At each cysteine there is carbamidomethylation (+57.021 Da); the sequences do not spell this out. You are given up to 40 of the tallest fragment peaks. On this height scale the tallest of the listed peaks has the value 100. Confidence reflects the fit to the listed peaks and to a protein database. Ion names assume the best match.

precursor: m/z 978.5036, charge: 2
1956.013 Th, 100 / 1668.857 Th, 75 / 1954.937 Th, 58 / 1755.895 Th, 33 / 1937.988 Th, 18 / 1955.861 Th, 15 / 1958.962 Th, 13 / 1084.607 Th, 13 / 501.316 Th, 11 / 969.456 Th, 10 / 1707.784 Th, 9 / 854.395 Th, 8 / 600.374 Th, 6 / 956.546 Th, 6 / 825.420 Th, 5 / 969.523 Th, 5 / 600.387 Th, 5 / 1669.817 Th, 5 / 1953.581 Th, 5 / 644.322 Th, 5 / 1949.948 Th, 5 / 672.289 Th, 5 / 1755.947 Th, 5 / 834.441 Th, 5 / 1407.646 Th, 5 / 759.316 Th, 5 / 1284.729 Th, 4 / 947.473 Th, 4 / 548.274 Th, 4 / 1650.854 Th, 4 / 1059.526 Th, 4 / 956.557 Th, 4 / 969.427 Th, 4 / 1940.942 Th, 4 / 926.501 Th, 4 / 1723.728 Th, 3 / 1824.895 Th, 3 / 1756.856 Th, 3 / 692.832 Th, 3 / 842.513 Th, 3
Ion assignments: 501.316 -> y4; 600.387 -> y5 +V; 842.513 -> y7 +EI; 956.557 -> y8 +N; 1084.607 -> y9 +Q; 1284.729 -> y11 +SI; 1668.857 -> y15; 1755.895 -> y16 +S; 672.289 -> b7; 759.316 -> b8 +S; 1650.854 -> y15-H2O; 854.395 -> b9-H2O; 1956.013 -> p
Hits:
* SLSPDGN[+0.9840]SIQNEIVNVIR, probable
Matched intensity: 56%; Backbone bonds with an ion: 9 of 17; Source protein: Serine protease (D1632_04990, A0A3M7LCP5); Protein positions: 89-106; Observed mass: 1954.993 Da

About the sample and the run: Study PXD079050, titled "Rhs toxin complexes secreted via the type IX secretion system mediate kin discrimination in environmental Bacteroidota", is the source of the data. Sample: Chryseobacterium nematophagum. Sample details: material: culture supernatant (secreted proteins); time: overnight culture; extract: TCA precipitation. Peptides were produced with trypsin as the protease. MS used: timsTOF HT.